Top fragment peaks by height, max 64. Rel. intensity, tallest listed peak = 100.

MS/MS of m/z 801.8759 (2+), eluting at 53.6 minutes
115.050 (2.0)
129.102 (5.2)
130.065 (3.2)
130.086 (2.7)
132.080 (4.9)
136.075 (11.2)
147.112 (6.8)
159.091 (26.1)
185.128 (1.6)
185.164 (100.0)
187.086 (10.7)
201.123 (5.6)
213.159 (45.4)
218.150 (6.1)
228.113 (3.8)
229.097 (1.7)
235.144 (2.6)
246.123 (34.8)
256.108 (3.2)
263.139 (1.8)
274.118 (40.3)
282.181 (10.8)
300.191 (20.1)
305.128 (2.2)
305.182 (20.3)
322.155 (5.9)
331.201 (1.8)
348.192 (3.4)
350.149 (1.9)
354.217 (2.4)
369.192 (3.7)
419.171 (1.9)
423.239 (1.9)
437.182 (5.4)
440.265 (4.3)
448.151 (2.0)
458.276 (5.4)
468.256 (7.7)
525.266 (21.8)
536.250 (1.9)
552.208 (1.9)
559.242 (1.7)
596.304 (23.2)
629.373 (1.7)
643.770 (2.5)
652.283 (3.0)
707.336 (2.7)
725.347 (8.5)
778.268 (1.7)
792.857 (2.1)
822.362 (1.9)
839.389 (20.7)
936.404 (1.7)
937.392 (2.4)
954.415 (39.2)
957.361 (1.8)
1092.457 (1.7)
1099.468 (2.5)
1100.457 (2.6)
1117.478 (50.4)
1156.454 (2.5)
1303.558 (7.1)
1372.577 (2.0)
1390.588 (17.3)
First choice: VISWYDNEAGYSAK
Probability: 99%
Calculated mass: 1601.7362 Da | Precursor mass error: +0.7 ppm | Matched intensity: 89% | Bonds covered: 11 of 13 | Measured neutral mass: 1601.737 Da | Residues the ladder does not order: V1-I2, G10-Y11
Fragment assignments: 129.10: y1-H2O | 130.09: y1-NH3 | 136.08: Y immonium | 147.11: y1 | 159.09: W immonium | 185.16: a2 | 201.12: y2-NH3 | 213.16: b2 | 218.15: y2 | 246.12: SW-CO internal | 256.11: SW-H2O internal | 274.12: SW internal | 282.18: b3-H2O | 300.19: b3 | 305.18: y3 | 322.16: WY-CO internal | 350.15: WY internal | 419.17: SWY-H2O internal | 437.18: SWY internal | 468.26: b4-H2O | 525.27: y5 | 552.21: SWYD internal | 559.24: y10 2+ | 596.30: y6 | 643.77: y11-NH3 2+ | 652.28: y11 2+ | 707.34: y7-H2O | 725.35: y7 | 822.36: y8-NH3 | 839.39: y8 | 936.40: y9-H2O | 937.39: y9-NH3 | 954.42: y9 | 1099.47: y10-H2O | 1100.46: y10-NH3 | 1117.48: y10 | 1303.56: y11 | 1372.58: y12-H2O | 1390.59: y12

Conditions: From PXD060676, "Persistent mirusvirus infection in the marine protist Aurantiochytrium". Experimental condition: organism: Aurantiochytrium limacinum; strain: ATCC MYA-1381. Protein cleavage by trypsin. Precursors were fragmented using HCD; instrument: Orbitrap Fusion Lumos.